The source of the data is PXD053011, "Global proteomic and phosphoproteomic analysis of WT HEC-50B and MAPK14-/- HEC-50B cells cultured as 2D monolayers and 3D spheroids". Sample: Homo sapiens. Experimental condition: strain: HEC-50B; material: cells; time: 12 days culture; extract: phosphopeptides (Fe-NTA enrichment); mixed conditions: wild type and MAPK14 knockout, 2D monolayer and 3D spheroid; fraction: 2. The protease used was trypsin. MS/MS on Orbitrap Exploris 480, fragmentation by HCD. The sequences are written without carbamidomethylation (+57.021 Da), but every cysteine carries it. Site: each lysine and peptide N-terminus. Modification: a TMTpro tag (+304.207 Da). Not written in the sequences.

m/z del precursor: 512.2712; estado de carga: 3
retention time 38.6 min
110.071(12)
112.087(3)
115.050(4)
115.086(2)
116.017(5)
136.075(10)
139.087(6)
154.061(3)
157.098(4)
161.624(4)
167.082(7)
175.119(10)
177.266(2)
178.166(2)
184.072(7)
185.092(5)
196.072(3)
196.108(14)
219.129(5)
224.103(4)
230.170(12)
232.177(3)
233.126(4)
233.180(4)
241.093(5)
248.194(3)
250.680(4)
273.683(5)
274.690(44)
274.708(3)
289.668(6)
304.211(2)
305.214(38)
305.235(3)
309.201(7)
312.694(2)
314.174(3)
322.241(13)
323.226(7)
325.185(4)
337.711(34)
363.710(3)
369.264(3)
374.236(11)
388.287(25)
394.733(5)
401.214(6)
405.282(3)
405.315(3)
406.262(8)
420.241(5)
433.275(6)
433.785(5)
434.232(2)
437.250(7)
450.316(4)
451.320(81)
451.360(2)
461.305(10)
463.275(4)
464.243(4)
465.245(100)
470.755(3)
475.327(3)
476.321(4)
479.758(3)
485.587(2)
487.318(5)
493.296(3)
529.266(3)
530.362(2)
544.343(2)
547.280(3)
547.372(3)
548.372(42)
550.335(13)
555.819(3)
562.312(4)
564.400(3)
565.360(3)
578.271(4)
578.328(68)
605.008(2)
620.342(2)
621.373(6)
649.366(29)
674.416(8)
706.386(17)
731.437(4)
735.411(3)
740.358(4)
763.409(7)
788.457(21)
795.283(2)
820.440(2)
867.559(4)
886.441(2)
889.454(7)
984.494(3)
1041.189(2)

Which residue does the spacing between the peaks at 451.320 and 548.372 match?
Between the peaks lies a gap of 97.052, matching proline (P), for which the residue mass is 97.053.

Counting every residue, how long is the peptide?
Peptide length = 9 residues.

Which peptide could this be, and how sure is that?
CLAGGGS[Phospho]PK (confidence 99%)

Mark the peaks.
y1 (451.320); y2 (548.372); y2^2 (274.690); y6 (886.441); b1 (465.245); b2 (578.328); b3 (649.366); b4 (706.386); b5 (763.409); y2-H2O (530.362); y3-H3PO4^2 (309.201); y4-H3PO4 (674.416); y4-H3PO4^2 (337.711); y5-H3PO4 (731.437); y6-H3PO4 (788.457); y6-H3PO4^2 (394.733); b7-H3PO4 (889.454); a1 (437.250); a2 (550.335); a3 (621.373); a5 (735.411); int. GG (115.050); cleaved tag (305.214)

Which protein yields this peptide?
Caspase recruitment domain-containing protein 9 (CARD9, Q9H257), residues 454 to 462.

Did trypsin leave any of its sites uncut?
None were missed.

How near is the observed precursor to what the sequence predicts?
The theoretical m/z is 512.2697, which gives an error of +3.0 ppm.

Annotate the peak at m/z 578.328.
The m/z 578.328 peak is b2, meaning the first 2 residues (CL), charge 1+.